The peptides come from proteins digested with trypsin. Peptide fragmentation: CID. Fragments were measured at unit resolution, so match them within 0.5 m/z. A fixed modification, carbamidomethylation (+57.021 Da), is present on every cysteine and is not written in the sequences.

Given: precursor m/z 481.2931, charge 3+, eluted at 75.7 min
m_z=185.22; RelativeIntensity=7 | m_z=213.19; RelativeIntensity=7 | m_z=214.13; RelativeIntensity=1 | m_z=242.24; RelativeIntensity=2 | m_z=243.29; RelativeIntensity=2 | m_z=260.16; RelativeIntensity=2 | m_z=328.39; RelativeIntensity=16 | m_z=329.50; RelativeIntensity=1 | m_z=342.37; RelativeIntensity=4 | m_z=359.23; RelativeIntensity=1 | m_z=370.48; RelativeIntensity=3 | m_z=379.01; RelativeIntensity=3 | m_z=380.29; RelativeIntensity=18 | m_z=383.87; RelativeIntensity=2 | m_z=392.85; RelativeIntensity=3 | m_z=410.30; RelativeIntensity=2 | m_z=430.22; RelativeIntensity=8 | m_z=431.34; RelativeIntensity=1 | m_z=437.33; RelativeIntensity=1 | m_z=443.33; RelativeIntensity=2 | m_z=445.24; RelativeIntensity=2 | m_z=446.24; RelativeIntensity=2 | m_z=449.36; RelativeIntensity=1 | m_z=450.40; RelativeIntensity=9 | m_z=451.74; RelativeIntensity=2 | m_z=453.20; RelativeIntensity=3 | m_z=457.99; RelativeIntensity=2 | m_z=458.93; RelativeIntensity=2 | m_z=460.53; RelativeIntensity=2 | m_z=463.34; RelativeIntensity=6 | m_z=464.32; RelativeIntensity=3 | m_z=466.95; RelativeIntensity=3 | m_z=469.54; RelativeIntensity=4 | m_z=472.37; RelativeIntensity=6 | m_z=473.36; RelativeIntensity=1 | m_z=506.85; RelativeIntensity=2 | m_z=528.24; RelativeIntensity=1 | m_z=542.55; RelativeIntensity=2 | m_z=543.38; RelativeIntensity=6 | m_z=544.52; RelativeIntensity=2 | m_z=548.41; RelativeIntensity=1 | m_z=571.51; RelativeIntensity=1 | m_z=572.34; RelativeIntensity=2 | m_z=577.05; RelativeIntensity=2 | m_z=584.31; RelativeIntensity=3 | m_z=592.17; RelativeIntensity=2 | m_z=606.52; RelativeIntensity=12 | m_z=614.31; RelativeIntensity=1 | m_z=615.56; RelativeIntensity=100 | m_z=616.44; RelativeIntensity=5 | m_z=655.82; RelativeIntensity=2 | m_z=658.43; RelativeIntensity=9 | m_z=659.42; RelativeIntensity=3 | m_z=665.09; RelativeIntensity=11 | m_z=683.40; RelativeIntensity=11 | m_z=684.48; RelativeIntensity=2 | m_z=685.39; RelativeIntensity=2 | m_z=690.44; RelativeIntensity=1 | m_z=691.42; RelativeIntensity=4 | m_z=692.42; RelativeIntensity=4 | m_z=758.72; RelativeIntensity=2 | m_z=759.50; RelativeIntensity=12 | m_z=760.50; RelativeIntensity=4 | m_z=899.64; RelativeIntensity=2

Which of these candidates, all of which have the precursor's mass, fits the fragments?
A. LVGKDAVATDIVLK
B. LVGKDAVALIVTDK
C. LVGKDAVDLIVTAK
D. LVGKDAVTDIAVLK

Answer: D

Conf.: 99%
Fragment ions: {"y5": 543.38, "y6": 658.43, "y7": 759.50, "y12++": 615.56, "y13++": 665.09, "b2": 213.19, "b6": 584.31, "b7": 683.40, "b8++": 392.85, "b9++": 450.40, "b11++": 542.55, "y12-H2O++": 606.52, "a2": 185.22, "b4-H2O or y7++": 380.29, "y5 isotope": 544.52, "y6 isotope": 659.42, "b7 isotope": 684.48, "y7 isotope": 760.50}